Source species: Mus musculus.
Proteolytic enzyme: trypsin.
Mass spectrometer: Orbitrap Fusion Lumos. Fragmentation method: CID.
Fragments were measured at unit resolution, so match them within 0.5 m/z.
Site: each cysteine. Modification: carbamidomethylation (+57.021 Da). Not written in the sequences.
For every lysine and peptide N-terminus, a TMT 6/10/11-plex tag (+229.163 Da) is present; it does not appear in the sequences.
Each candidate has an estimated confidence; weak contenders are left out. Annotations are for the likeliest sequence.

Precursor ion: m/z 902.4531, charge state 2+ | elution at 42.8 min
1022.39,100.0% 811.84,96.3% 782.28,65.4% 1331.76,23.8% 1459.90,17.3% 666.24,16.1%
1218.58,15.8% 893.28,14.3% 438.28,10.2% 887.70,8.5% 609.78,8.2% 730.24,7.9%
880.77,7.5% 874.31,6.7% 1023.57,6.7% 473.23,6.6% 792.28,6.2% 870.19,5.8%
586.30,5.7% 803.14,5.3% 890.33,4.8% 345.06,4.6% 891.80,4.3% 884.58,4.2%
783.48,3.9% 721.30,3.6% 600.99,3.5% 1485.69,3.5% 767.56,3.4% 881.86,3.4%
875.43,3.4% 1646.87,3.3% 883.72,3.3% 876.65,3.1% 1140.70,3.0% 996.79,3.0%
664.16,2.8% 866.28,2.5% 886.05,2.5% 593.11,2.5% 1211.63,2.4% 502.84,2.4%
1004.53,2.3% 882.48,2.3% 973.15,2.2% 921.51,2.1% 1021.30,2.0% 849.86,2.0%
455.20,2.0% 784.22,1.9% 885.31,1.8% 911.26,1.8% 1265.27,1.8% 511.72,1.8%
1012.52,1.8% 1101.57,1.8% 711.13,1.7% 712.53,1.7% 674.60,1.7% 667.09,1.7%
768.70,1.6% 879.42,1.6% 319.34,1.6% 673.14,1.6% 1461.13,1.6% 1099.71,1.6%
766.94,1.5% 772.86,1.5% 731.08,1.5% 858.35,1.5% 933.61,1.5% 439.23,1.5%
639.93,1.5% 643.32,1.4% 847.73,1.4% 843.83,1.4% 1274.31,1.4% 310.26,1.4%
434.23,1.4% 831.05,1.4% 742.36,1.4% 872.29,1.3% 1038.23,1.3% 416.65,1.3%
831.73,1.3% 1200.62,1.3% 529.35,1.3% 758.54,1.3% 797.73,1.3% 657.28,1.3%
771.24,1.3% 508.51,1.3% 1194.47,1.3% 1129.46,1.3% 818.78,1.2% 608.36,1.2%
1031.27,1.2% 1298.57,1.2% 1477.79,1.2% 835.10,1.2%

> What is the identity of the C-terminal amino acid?
Residue: tyrosine (Y).

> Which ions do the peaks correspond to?
345.06 = y2 +YY | 473.23 = y3 +Q | 586.30 = y4 +L | 782.28 = y6 +PV | 1211.63 = y10 | 593.11 = b3 +AYE | 664.16 = b4 +A | 792.28 = b5 +Q | 1022.39 = b7 +TE | 1218.58 = b9 +PV | 1331.76 = b10 +L | 1459.90 = b11 +Q | 1485.69 = y12-18 | 1004.53 = b7-18 | 783.48 = y6+i | 1023.57 = b7+i

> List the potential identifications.
AYEAQTEPVLQYY
Certainty: almost certain, 99%

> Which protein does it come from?
GTP:AMP phosphotransferase AK3, mitochondrial (Ak3, Q9WTP7), residues 175 to 187.